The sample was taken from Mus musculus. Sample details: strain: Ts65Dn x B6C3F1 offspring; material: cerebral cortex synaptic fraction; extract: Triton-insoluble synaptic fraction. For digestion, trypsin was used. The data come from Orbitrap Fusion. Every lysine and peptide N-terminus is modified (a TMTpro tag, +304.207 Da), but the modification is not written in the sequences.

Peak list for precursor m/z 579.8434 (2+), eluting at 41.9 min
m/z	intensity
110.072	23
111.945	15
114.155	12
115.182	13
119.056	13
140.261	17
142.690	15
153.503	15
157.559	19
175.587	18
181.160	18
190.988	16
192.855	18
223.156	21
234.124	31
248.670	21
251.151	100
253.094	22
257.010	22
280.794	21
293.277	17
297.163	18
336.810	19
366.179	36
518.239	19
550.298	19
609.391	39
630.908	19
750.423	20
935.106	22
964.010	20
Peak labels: -
Match: no peptide assigned